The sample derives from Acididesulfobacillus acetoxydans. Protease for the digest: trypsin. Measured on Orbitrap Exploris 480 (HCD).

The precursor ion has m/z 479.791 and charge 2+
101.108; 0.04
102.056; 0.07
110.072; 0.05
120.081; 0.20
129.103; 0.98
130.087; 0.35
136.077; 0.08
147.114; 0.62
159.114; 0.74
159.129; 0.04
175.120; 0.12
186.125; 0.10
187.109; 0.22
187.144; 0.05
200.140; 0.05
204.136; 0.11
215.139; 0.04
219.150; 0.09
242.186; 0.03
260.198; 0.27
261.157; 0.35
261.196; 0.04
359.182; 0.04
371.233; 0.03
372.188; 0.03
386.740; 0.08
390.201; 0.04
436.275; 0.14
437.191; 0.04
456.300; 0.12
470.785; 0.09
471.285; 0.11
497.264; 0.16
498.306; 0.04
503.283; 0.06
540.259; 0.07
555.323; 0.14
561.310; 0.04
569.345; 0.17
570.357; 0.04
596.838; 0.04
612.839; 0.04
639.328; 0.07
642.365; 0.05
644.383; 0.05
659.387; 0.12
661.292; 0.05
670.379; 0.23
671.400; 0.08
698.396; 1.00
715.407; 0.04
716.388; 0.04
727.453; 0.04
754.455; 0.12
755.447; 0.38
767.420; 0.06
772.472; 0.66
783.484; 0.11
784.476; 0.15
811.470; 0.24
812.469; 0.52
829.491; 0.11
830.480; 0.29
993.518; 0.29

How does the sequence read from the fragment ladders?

The precursor has m/z 479.791 and charge 2+, which gives a neutral mass of 957.567 Da.

y ions, from the C-terminus, starting at water plus a proton (19.018):
y1 147.114: +128.096 = K
y2 204.136: +57.022 = G
y3 261.157: +57.021 = G
y4 390.201: +129.044 = E
y5 503.283: +113.082 = L/I
y6 659.387: +156.104 = R
y7 772.472: +113.085 = L/I
How far from the last y ion to MH+? 186.10 = a gap that fits S + V (order open)

With a proton (1.007) as the starting point, the b ladder from the N-terminus reads:
b2 187.109: +186.102 = a gap that fits S + V (order open)
b4 456.300: +269.191 = a gap that fits L/I + R (order open)
b 755.447: +299.147 = a gap that fits L/I + W (order open)
b 812.469: +57.022 = G
Interval from the last b ion to the full peptide (MH+ less H2O): 128.10 = K

These singly charged ions give only part of the sequence: (186.102 Da)LRLEGGK. Any L could be I.

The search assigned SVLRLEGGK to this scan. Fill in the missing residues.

Gap 186.102 -> SV (186.100)
Whole peptide: calculated 957.561 Da, measured 957.567.

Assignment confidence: very high
Peaks accounted for:
129.103	y1-H2O
159.114	a2
772.472	y7
147.114	y1
812.469	b8
755.447	b7
261.157	y3
130.087	y1-NH3
187.109	b2
784.476	a8
436.275	y8++
456.300	b4
659.387	y6
754.455	y7-H2O
204.136	y2
186.125	y2-H2O
470.785	prec-H2O++
386.740	y7++
102.056	immonium E
503.283	y5
642.365	y6-NH3
390.201	y4
101.108	immonium K
727.453	a7
372.188	y4-H2O